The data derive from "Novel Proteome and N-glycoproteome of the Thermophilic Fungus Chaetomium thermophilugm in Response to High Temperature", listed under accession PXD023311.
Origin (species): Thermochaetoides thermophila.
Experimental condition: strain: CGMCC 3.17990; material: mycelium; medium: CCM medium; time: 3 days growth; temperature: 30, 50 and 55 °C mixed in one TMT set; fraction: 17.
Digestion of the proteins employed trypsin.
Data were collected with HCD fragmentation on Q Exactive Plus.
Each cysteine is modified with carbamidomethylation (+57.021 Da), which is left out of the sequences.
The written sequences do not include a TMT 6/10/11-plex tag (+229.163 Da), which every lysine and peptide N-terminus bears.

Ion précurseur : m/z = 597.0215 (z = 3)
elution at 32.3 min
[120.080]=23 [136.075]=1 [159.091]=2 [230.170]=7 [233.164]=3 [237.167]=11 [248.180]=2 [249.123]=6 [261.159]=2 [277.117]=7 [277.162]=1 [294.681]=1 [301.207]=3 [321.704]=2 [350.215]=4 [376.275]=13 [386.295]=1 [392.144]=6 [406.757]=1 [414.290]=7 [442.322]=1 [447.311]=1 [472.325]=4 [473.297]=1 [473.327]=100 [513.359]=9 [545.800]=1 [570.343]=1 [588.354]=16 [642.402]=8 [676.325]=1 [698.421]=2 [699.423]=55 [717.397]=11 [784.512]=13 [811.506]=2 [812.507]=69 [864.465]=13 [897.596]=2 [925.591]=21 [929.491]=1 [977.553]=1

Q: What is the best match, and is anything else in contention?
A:
* AIVEGLIFEDPK	0.99

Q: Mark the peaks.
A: 376.275 y1, 473.327 y2, 237.167 y2++, 588.354 y3, 294.681 y3++, 717.397 y4, 864.465 y5, 977.553 y6, 301.207 b1, 414.290 b2, 513.359 b3, 642.402 b4, 699.423 b5, 812.507 b6, 925.591 b7, 570.343 y3-H2O, 386.295 a2, 784.512 a6, 897.596 a7, 233.164 int(IF-CO), 249.123 int(FE-CO), 261.159 int(IF), 277.117 int(FE), 392.144 int(FED), 120.080 imm F, 230.170 cleaved tag